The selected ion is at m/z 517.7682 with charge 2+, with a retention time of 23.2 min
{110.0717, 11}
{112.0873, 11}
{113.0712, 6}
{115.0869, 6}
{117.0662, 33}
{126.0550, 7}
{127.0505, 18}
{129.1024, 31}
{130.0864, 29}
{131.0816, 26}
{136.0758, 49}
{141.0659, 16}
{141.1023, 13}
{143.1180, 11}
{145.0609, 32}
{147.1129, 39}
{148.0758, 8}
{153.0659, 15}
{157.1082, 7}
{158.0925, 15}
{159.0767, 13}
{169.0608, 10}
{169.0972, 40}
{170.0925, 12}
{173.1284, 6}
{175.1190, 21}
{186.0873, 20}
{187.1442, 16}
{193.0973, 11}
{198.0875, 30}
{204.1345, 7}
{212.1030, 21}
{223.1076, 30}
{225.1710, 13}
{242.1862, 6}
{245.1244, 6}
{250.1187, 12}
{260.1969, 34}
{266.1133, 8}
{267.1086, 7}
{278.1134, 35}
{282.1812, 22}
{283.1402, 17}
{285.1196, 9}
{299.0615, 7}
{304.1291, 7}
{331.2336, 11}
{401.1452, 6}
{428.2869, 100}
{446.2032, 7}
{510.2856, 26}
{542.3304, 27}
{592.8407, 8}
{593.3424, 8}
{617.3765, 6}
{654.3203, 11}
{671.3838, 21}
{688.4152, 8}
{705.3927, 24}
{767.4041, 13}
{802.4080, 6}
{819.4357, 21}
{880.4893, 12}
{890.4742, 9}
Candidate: GSANYNPALK
How sure: 99%
Elemental formula: C45H71N13O15; Matched intensity: 67%; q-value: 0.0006; Specificity: one end was not made by the enzyme; Residues the ladder does not order: G1-S2
Annotation: 117.0662 -> a2 | 127.0505 -> b2-H2O | 129.1024 -> y1-H2O | 130.0864 -> y1-NH3 | 131.0816 -> int. SA-CO | 136.0758 -> Y immonium | 141.0659 -> int. SA-H2O | 141.1023 -> int. PA-CO | 145.0609 -> b2 | 147.1129 -> y1 | 158.0925 -> int. AN-CO | 159.0767 -> int. SA | 169.0972 -> int. PA | 186.0873 -> int. AN | 198.0875 -> b3-H2O | 212.1030 -> int. NP | 242.1862 -> y2-H2O | 250.1187 -> int. NY-CO | 260.1969 -> y2 | 278.1134 -> int. NY | 282.1812 -> int. PAL | 283.1402 -> int. NPA | 331.2336 -> y3 | 428.2869 -> y4 | 446.2032 -> int. YNPA | 542.3304 -> y5 | 705.3927 -> y6 | 802.4080 -> y7-NH3 | 819.4357 -> y7 | 890.4742 -> y8

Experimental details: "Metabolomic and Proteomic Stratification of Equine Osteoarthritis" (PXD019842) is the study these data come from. The sample material stems from Equus caballus. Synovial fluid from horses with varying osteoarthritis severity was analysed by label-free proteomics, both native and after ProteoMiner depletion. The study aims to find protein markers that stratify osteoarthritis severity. Recorded for this sample: material: synovial fluid; extract: native (no depletion). Protease used: trypsin. MS used: Q Exactive.